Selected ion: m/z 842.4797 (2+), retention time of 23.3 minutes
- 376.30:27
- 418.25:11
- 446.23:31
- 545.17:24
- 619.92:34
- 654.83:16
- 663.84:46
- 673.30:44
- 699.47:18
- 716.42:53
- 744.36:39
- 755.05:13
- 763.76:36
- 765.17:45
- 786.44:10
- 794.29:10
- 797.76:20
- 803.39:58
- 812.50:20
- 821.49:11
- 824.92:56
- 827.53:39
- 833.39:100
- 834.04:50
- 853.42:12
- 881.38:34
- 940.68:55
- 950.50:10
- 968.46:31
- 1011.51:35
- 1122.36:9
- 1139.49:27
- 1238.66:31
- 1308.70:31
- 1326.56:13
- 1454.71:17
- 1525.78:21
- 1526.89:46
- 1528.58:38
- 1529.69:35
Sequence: (+229.16)-SEVQAHSPSRK(+229.16) (prob. 99%)
PTMs: a TMT 6/10/11-plex tag on the N-terminus and a TMT 6/10/11-plex tag on K11
Calculated monoisotopic mass: 1682.9470 Da
Error: -1.3 ppm
Source protein: Microtubule-associated protein 2 (Map2, P20357)
Species: Mus musculus
Observed mass: 1682.945 Da
Residues the ladder does not order: S1-E2, P8-R10
Fragment matches:
* 833.39 = parent-H2O++
* 803.39 = y5+
* 940.68 = y6+
* 716.42 = y4+
* 673.30 = b4+
* 744.36 = b5+
* 1011.51 = y7+
* 619.92 = y9++
* 881.38 = b6+
* 446.23 = b2+
* 1238.66 = y9+
* 1308.70 = b10+
* 968.46 = b7+
* 376.30 = y1+
* 1139.49 = y8+
* 545.17 = b3+
* 699.47 = y4-NH3+
* 654.83 = b10++
* 853.42 = a6+
* 418.25 = a2+
* 786.44 = y5-NH3+
* 950.50 = b7-H2O+

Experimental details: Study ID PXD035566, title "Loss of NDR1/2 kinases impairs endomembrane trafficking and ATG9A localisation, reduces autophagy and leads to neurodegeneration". Source organism: Mus musculus. Recorded for this sample: strain: C57BL/6J background; material: hippocampus; time: postnatal day 20; extract: total proteome (phospho-enrichment flow-through), high-pH reversed-phase fraction; tmt mix: 5 control and 5 Ndr1/2 double knockout hippocampi; fraction: high-pH fraction 4. Digested with trypsin. Recorded with CID fragmentation (instrument: Orbitrap Eclipse). The fragment scans are low resolution (about ±0.5 m/z).